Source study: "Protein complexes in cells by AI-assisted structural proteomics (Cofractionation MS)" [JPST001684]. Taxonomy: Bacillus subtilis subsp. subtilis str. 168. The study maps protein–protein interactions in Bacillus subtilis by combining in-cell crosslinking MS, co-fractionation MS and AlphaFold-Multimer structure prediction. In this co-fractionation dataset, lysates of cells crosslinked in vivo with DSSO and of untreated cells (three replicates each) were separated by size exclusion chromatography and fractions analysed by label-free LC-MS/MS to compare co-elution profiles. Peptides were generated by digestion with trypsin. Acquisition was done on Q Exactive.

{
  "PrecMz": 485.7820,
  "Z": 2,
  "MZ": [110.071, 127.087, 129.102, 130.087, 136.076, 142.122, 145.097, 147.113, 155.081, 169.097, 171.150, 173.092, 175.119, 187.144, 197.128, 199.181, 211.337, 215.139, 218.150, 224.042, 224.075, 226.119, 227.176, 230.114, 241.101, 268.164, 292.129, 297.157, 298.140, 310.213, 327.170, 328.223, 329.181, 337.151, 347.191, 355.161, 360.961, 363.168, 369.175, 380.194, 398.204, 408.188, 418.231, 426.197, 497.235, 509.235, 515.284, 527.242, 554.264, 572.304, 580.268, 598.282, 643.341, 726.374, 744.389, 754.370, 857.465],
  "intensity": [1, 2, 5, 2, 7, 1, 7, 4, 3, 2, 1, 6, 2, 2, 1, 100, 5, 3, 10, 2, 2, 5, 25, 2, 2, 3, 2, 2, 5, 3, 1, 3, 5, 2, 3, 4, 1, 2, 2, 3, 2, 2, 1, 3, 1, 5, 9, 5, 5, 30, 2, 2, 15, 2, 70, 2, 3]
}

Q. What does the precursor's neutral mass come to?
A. 969.549 Da [(m/z − 1.00728) × 2].

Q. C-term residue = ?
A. K, that is, lysine.

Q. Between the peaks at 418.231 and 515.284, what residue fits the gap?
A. The residue matching the gap of 97.053 is proline (P), residue mass 97.053.

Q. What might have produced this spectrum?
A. IITAGPAEAK
Assignment confidence: 99%
Competing matches: none found

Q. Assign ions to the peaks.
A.
* 199.181 = a2
* 744.389 = y8
* 572.304 = y6
* 227.176 = b2
* 643.341 = y7
* 218.150 = y2
* 515.284 = y5
* 145.097 = internal-TA-CO
* 173.092 = internal-TA
* 226.119 = internal-AGP
* 129.102 = y1-H2O
* 329.181 = y3-H2O
* 298.140 = internal-PAE
* 147.113 = y1
* 355.161 = internal-GPAE
* 155.081 = internal-GP
* 328.223 = b3
* 215.139 = internal-IT
* 310.213 = b3-H2O
* 857.465 = y9
* 347.191 = y3
* 297.157 = internal-AGPA
* 369.175 = internal-PAEA
* 726.374 = y8-H2O
* 230.114 = internal-TAG
* 130.087 = y1-NH3
* 187.144 = internal-IT-CO
* 169.097 = internal-PA
* 127.087 = internal-GP-CO
* 418.231 = y4
* 197.128 = internal-IT-H2O